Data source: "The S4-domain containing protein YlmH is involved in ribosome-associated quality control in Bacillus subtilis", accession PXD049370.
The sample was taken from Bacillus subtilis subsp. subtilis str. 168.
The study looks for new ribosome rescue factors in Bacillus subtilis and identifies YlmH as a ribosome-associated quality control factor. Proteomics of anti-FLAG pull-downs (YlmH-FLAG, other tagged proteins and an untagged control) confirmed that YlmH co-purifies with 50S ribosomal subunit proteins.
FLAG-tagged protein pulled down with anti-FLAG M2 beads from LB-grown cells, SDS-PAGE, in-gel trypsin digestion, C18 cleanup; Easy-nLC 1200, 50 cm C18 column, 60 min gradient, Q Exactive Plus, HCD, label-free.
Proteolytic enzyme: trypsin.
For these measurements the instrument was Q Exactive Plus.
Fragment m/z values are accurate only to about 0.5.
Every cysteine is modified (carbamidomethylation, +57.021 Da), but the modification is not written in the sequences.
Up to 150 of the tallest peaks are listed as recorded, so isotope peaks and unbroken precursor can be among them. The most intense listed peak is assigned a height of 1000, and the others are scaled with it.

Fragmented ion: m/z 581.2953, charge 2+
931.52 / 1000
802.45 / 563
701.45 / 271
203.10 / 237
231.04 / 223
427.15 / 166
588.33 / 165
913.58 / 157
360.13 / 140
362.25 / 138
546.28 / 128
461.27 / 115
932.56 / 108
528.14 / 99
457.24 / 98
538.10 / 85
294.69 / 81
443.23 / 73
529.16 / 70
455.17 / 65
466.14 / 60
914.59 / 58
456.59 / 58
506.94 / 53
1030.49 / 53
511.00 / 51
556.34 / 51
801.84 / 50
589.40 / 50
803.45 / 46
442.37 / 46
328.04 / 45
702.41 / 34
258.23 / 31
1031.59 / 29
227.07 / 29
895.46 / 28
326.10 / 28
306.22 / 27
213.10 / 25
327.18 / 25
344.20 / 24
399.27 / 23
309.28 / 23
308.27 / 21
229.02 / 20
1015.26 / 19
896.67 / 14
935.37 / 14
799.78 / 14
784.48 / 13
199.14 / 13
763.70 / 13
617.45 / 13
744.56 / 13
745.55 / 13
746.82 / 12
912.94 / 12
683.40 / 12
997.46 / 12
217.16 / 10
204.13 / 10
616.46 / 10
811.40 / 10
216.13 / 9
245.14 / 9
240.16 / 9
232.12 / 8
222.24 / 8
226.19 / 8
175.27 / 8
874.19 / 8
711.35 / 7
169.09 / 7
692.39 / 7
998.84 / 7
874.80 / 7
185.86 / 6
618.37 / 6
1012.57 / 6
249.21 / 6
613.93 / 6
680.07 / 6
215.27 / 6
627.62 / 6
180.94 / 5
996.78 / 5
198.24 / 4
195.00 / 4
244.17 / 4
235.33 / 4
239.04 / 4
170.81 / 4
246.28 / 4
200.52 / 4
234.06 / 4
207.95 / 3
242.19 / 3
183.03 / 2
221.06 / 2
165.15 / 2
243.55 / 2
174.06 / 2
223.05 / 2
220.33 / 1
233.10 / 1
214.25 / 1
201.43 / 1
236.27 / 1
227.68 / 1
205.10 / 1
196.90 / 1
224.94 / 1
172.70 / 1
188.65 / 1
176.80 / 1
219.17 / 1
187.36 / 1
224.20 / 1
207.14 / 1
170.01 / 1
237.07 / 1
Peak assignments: 362.25 y3, 588.33 y5, 294.69 y5++, 701.45 y6, 802.45 y7, 931.52 y8, 1030.49 y9, 231.04 b2, 360.13 b3, 461.27 b4, 258.23 y2-NH3, 344.20 y3-H2O, 913.58 y8-H2O, 457.24 y8-H2O++, 213.10 b2-H2O, 443.23 b4-H2O, 556.34 b5-H2O, 203.10 a2, 546.28 a5, 589.40 y5 isotope, 702.41 y6 isotope, 803.45 y7 isotope, 914.59 y8-H2O isotope, 932.56 y8 isotope, 1031.59 y9 isotope
Top candidate: MVETLPESQK, probability 99%
Molecular formula: C49H84N12O18S; Bond coverage: 6 of 9; Observed mass: 1160.576 Da